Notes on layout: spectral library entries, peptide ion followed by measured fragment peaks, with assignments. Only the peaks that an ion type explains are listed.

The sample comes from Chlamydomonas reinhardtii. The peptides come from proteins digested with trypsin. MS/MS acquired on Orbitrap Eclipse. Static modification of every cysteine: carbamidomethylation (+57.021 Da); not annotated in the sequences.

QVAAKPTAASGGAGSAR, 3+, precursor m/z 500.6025
175.119	3	y1
200.139	21	a2
202.082	2	internal-SGG
210.124	5	b2-H2O
228.134	7	b2
231.127	5	y5^2+
259.638	2	y6^2+
282.145	3	b3-NH3
288.148	3	y7^2+
331.664	7	y8^2+
341.182	3	internal-PTAA
352.198	6	b4-H2O
353.182	3	b4-NH3
390.210	22	y4
398.240	4	internal-AKPT
410.737	3	b9-H2O^2+
454.253	4	b10-H2O^2+
454.745	4	b10-NH3^2+
461.246	8	y5
480.293	2	b5-H2O
492.748	2	y12-H2O^2+
494.599	100	prec-H2O^3+
518.268	21	y6
565.800	6	y13^2+
575.289	33	y7
601.319	3	y14^2+
636.836	29	y15^2+
644.309	2	y8-H2O
662.321	31	y8
686.370	4	y16^2+
733.358	11	y9
750.413	9	b8-NH3
804.395	6	y10
821.451	5	b9-NH3
905.444	2	y11
1002.495	14	y12
Estimated probability: 0.99

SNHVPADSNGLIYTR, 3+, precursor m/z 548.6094
175.119	6	y1
202.082	4	b2
237.134	3	internal-HV
265.118	2	internal-YT
276.166	10	y2
276.660	14	y4^2+
284.124	3	internal-PAD
339.141	15	b3
361.166	4	b7^2+
404.683	4	b8^2+
410.214	3	a4
438.209	29	b4
439.230	76	y3
452.699	2	b9-H2O^2+
461.704	4	b9^2+
481.210	3	b10-H2O^2+
481.703	5	b10-NH3^2+
490.214	17	b10^2+
537.752	6	b11-H2O^2+
538.244	8	b11-NH3^2+
542.221	3	internal-PADSNG
542.607	12	prec-H2O^3+
542.940	14	prec-H2O^3+ 13C
546.757	10	b11^2+
552.314	100	y4
594.784	4	b12-NH3^2+
603.298	6	b12^2+
606.299	3	b6
665.398	11	y5
721.326	9	b7
722.419	24	y6
790.347	3	b8-H2O
808.357	6	b8
836.461	5	y7
906.467	3	y8-NH3
922.402	3	b9
979.422	20	b10
1075.480	9	b11-NH3
1092.508	7	b11
Estimated probability: 0.99

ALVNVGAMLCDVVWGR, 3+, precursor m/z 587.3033
157.133	36	a2
159.092	18	imm(W)
185.128	25	b2
232.140	37	y2
418.220	99	y3
497.308	24	b5
517.288	100	y4
616.357	55	y5
625.366	25	b7
731.383	73	y6
756.407	37	b8
891.413	84	y7
1144.549	25	b11
1263.597	28	y11
Estimated probability: 0.99